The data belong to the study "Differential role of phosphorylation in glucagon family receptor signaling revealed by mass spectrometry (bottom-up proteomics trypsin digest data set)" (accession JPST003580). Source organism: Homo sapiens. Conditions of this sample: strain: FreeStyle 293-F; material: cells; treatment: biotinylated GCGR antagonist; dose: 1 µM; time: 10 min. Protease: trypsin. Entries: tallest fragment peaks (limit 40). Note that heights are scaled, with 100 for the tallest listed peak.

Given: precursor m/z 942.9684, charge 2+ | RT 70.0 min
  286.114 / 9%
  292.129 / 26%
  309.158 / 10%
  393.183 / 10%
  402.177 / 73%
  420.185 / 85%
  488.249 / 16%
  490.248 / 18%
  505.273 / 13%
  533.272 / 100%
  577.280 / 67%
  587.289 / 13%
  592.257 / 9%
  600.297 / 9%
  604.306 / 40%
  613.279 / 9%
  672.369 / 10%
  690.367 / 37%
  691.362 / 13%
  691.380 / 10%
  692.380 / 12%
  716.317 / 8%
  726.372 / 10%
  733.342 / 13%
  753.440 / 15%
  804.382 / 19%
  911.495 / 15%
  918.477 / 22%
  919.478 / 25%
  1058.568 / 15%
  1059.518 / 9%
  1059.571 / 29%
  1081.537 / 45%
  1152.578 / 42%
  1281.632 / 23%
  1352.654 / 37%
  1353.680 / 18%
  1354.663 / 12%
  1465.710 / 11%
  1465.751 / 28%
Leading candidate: (cam)-FSQLAEAYEVLSDEVK
P(correct): 0.75
Not ruled out: another sequence or form 0.25
Measured neutral mass: 1883.922 Da
Labelled peaks: 292.129 b2 | 402.177 b3-H2O | 420.185 b3 | 490.248 y4 | 505.273 a4 | 533.272 b4 | 577.280 y5 | 587.289 b5-NH3 | 604.306 b5 | 690.367 y6 | 716.317 b6-NH3 | 733.342 b6 | 804.382 b7 | 918.477 y8 | 919.478 y8 M+1 | 1081.537 y9 | 1152.578 y10 | 1281.632 y11 | 1352.654 y12 | 1465.751 y13